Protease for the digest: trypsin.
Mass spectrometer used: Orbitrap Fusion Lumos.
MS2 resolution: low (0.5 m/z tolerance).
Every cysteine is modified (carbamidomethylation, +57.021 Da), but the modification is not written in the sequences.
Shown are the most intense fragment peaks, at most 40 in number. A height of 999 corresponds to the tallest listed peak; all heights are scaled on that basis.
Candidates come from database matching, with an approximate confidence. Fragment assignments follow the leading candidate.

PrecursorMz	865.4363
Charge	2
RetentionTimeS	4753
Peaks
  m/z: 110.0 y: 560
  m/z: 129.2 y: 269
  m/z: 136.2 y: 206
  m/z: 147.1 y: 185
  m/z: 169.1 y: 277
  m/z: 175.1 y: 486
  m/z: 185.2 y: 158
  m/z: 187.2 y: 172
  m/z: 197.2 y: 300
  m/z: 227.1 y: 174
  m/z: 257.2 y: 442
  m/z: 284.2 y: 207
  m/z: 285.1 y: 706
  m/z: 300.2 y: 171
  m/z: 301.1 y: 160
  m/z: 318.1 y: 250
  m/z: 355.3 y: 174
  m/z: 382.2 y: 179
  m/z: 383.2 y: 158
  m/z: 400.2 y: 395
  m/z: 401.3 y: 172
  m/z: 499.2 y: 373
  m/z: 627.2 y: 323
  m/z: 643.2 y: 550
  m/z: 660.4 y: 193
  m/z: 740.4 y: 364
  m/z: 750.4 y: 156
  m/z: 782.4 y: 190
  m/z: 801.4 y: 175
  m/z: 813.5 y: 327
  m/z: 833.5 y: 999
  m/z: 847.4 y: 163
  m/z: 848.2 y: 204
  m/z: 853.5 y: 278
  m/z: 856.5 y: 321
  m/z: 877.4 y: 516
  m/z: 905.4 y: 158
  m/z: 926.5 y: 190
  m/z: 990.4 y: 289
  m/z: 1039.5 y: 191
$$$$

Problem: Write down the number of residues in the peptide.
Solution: Length: 15 residues.

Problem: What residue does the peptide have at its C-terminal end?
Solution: R, arginine.

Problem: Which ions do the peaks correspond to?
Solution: 175.1 = y1; 257.2 = a2; 285.1 = b2; 382.2 = b3-H2O; 400.2 = b3; 499.2 = b4; 627.2 = b5; 740.4 = b6; 853.5 = b7; 856.5 = precursor-H2O 2+; 877.4 = y8; 990.4 = y9

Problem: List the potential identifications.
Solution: HFDVQLLGGM(ox)VLNDR (confidence 99%)

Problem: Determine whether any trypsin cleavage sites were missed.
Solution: There are none.